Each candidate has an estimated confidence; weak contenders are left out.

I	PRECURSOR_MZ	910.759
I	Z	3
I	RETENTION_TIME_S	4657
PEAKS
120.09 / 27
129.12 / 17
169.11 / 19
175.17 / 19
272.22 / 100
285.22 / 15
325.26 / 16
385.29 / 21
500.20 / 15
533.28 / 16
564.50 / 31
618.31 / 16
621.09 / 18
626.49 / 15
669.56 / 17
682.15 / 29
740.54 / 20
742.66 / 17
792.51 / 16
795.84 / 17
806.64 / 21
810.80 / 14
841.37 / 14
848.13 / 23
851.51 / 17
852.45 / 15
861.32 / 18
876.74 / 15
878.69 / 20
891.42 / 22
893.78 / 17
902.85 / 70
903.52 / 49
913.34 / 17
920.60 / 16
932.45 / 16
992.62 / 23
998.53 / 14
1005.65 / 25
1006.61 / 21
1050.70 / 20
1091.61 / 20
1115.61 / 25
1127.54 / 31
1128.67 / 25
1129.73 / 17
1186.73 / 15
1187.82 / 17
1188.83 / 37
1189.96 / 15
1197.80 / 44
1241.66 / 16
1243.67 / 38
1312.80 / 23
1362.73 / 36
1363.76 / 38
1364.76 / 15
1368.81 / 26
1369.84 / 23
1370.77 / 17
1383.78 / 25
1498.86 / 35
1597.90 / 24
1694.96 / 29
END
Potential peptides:
  RQPGPDEAFELQPFLNGSEAC[+57.0215]DPR (99%)
Modifications: carbamidomethylation on C21
Molecular formula: C117H176N34O40S
Calculated monoisotopic mass: 2729.2504 Da
Matched intensity: 36%
Bond coverage: 11 of 23
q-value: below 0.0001
Neutral mass: 2729.255 Da
Fragment annotation:
| m/z | ion |
|---|---|
| 175.17 | y1 +R |
| 272.22 | y2 +P |
| 618.31 | y5 +AC[+57.0215]D |
| 891.42 | y8 +GSE |
| 1362.73 | y12 |
| 682.15 | y12^2 |
| 285.22 | b2 +RQ |
| 851.51 | b8 |
| 998.53 | b9 +F |
| 1127.54 | b10 +E |
| 564.50 | b10^2 |
| 621.09 | b11^2 +L |
| 1368.81 | b12 +Q |
| 920.60 | b16^2 |
| 992.62 | b18^2 +GS |
| 129.12 | a1 |
| 120.09 | imm(F) |
| 1128.67 | b10 M+1 |
| 1363.76 | y12 M+1 |
| 1369.84 | b12 M+1 |

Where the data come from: Sample from Toxoplasma gondii. Digested with trypsin. Note that the instrument was Orbitrap Eclipse. MS2 resolution: low (0.5 m/z tolerance).